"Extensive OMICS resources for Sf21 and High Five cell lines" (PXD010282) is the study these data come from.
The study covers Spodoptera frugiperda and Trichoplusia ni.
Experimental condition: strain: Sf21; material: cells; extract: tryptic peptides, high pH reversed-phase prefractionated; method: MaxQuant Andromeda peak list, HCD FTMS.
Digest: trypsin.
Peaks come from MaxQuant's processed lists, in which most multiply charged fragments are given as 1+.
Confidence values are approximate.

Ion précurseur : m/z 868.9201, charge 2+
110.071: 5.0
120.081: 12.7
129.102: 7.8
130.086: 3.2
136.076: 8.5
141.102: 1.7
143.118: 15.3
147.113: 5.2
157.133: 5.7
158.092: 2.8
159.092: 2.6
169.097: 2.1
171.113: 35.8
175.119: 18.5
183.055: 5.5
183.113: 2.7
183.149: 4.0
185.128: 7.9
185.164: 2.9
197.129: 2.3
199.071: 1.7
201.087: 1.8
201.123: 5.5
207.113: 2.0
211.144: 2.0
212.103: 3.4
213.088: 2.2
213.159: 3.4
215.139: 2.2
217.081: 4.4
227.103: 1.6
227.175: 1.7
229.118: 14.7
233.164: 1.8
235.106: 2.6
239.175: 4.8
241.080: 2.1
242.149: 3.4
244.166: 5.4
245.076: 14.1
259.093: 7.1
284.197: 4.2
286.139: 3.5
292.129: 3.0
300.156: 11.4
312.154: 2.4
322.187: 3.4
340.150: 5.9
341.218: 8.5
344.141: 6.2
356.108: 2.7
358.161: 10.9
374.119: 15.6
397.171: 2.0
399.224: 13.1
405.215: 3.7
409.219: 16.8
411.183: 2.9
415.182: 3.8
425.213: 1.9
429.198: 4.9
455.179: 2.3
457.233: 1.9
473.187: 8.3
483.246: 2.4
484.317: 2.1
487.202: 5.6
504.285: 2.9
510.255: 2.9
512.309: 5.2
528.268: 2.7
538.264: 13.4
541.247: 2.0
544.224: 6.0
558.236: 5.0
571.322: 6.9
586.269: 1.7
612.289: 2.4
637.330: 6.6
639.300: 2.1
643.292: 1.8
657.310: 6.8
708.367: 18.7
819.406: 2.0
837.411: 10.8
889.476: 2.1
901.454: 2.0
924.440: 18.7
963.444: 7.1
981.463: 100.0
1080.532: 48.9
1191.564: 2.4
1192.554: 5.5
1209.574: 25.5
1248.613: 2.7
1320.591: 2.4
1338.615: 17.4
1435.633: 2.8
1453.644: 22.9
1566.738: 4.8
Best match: VALDEEVGSEAVESFR
Posterior probability: 0.99
Next best: none
Mods: none
Chemical formula: C74H117N19O29
Calculated monoisotopic mass: 1735.8265 Da
Mass error: -0.5 ppm
Share of listed intensity explained: 77%
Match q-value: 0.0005
Measured neutral mass: 1735.826 Da
Stretches of unproven order: V1-A2
Peak annotations: imm(F) = 120.081, a2 = 143.118, int(AL-CO) = 157.133, y1-NH3 = 158.092, b2 = 171.113, y1 = 175.119, int(AL) = 185.128, int(SE-H2O) = 199.071, int(EA) = 201.087, int(LD-CO) = 201.123, int(SF-CO) = 207.113, int(SE) = 217.081, int(LD) = 229.118, int(SF) = 235.106, int(EE-H2O) = 241.080, int(DE) = 245.076, int(EE) = 259.093, b3 = 284.197, int(EVG) = 286.139, int(ALD) = 300.156, y2 = 322.187, int(LDE-H2O) = 340.150, int(DEE-H2O) = 356.108, int(LDE) = 358.161, int(DEE) = 374.119, b4 = 399.224, y3 = 409.219, int(EEVG) = 415.182, int(ALDE) = 429.198, int(DEEV) = 473.187, int(LDEE) = 487.202, b5-H2O = 510.255, b5 = 528.268, y4 = 538.264, y5 = 637.330, b6-H2O = 639.300, b6 = 657.310, y6 = 708.367, y7-H2O = 819.406, y7 = 837.411, y8 = 924.440, y9 = 981.463, y10 = 1080.532, y11-H2O = 1191.564, y11-NH3 = 1192.554, y11 = 1209.574, y12 = 1338.615, y13-H2O = 1435.633, y13 = 1453.644, y14 = 1566.738